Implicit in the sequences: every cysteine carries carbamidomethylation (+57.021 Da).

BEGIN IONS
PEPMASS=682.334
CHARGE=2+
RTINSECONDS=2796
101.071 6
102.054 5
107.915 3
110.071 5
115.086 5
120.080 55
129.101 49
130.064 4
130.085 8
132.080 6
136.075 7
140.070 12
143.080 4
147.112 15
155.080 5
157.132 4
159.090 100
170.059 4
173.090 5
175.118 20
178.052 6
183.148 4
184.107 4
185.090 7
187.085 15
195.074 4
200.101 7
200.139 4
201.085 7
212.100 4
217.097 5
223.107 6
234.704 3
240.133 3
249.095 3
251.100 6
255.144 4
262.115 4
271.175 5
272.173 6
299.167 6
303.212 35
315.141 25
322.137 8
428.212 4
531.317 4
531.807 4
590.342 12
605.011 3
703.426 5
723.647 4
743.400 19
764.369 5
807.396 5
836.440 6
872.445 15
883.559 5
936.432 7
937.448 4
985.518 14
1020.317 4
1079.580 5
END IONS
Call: GAWLEM[Oxidation]EIDKR (prob. 99%)
Modified residues: oxidation on M6
Monoisotopic mass: 1362.6602 Da
Intensity explained: 38%
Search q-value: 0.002
Protein match: DNA-directed RNA polymerase subunit beta (rpoB, Q9L0L0)
Taxon: Streptomyces coelicolor
Observed mass: 1362.653 Da
Peak identities:
imm(W)	159.090
y(2)	303.212
b(3)	315.141
y(1)	175.118
y(6)-CH4SO	743.400
y(8)-CH4SO	985.518
y(7)	936.432
a(2)	101.071
imm(E)	102.054
y(6)	807.396
y(4)	531.317

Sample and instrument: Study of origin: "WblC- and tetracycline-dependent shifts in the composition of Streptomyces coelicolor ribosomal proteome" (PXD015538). Species of origin: Streptomyces coelicolor A3(2). YEME cultures treated with 0.25 µg/ml tetracycline for 2 h; 70S ribosomes purified by sucrose gradient, urea denatured, reduced, alkylated, trypsin digested, C18 cleaned; nanoLC C18 100 min gradient, Q Exactive HCD, label-free quantification in MaxQuant. Experimental condition: strain: A3(2); material: 70S ribosome fraction; genotype: wild type; treatment: untreated. Digestion was done with trypsin. Which instrument and fragmentation? Q Exactive and HCD.